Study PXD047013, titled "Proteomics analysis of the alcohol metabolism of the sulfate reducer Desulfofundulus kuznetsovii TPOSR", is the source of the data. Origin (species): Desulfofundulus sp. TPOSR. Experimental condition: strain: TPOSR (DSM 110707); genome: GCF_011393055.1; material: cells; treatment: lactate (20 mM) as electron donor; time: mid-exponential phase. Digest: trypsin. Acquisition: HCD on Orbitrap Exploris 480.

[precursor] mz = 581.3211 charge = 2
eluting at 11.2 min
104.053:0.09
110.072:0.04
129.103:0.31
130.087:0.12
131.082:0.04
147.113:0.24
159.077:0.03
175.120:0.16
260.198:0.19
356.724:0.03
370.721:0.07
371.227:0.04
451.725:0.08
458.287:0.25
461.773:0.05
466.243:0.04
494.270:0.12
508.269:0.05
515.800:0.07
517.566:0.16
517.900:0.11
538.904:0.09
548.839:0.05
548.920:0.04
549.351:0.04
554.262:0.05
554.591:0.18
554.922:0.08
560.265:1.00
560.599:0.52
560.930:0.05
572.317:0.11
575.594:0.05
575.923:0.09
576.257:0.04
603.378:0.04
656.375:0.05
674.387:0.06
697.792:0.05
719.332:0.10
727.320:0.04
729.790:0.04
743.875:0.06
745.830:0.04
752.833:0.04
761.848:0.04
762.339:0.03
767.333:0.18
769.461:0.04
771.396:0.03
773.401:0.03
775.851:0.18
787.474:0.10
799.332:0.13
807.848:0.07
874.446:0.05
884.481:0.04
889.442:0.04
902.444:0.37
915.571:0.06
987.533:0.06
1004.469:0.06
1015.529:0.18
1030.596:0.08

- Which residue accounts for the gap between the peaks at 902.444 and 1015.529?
  The two peaks differ by 113.085; this matches leucine or isoleucine (L/I), residue mass 113.084.

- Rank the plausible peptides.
  MDKIREEIK
Chance of being right: 99%

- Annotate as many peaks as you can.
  {"147.11": "y1 +K", "260.20": "y2 +I", "674.39": "y5 +REE", "787.47": "y6 +I", "915.57": "y7 +K", "458.29": "y7^2", "1030.60": "y8 +D", "515.80": "y8^2", "773.40": "b6", "902.44": "b7 +E", "451.73": "b7^2", "1015.53": "b8 +I", "508.27": "b8^2", "129.10": "y1-H2O", "130.09": "y1-NH3", "371.23": "y3-H2O", "656.38": "y5-H2O", "769.46": "y6-H2O", "874.45": "a7", "987.53": "a8", "572.32": "precursor-H2O^2", "104.05": "imm M"}

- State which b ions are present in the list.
  b6, b7 and b8.

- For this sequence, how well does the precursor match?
  +4.6 ppm, based on a calculated m/z of 581.3184.

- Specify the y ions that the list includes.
  y1, y2, y5, y6, y7 and y8.